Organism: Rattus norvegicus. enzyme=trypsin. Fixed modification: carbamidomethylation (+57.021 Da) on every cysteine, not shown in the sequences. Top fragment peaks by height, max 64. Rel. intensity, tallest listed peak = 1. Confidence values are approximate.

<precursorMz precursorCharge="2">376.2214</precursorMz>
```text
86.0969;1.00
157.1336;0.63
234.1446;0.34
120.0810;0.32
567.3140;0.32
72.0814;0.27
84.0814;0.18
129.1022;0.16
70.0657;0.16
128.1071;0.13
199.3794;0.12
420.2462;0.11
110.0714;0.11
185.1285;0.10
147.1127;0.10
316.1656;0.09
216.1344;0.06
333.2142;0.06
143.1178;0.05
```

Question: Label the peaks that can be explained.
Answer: imm(L/I) 86.0969 | a2 157.1336 | y2 234.1446 | imm(F) 120.0810 | y5 567.3140 | imm(V) 72.0814 | imm(K-NH3) 84.0814 | y1-H2O 129.1022 | y4 420.2462 | b2 185.1285 | y1 147.1127 | y2-H2O 216.1344 | y3 333.2142

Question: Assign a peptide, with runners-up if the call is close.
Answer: ALFSVSK (99%)

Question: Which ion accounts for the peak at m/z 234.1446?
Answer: m/z 234.1446 is assigned as y2, that is, the last 2 residues (SK), charge 1+.

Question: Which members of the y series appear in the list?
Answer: y1, y2, y3, y4 and y5.

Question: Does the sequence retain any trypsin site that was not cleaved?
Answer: Missed sites: 0.